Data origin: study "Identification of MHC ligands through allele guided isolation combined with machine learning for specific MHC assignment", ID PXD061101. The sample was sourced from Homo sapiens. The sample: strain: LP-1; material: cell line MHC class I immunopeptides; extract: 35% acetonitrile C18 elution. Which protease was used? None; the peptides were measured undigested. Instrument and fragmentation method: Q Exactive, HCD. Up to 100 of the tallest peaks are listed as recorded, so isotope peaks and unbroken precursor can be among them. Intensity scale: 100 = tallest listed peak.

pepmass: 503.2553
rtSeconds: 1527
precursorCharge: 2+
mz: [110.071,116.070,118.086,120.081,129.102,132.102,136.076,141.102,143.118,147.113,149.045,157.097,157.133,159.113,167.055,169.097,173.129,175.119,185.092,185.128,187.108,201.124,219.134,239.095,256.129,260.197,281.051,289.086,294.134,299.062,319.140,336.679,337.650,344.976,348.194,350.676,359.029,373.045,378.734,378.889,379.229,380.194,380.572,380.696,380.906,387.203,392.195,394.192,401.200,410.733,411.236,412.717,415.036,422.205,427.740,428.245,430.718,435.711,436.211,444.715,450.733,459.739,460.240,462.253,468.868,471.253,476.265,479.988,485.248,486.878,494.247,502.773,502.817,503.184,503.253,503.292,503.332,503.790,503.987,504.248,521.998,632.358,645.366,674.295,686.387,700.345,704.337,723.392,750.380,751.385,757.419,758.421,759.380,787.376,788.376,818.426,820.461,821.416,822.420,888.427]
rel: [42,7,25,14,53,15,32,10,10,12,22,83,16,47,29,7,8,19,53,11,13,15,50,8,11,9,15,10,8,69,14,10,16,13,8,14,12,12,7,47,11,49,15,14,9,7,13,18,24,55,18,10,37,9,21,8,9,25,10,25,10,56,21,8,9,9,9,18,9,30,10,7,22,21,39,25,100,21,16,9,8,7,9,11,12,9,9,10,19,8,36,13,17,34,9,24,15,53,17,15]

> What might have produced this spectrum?
1. SPADRM[Oxidation]LTV (prob. 99%)

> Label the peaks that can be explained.
118.086	y1
219.134	y2
750.380	y6
821.416	y7
459.739	y8^2+
185.092	b2
256.129	b3
674.295	b6
337.650	b6^2+
787.376	b7
394.192	b7^2+
888.427	b8
444.715	b8^2+
201.124	y2-H2O
686.387	y6-CH4SO
757.419	y7-CH4SO
427.740	y8-CH4SO^2+
450.733	y8-H2O^2+
435.711	b8-H2O^2+
157.097	a2
759.380	a7
471.253	prec-CH4SO^2+
494.247	prec-H2O^2+
503.253	prec^2+
700.345	internal PADRM[Oxidation]L
428.245	y8-CH4SO^2+ isotope
436.211	b8-H2O^2+ isotope
460.240	y8^2+ isotope
751.385	y6 isotope
758.421	y7-CH4SO isotope
788.376	b7 isotope
822.420	y7 isotope

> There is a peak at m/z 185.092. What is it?
m/z 185.092 = b2; the first 2 residues (SP), charge 1+.

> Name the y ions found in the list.
y1, y2, y6, y7 and y8.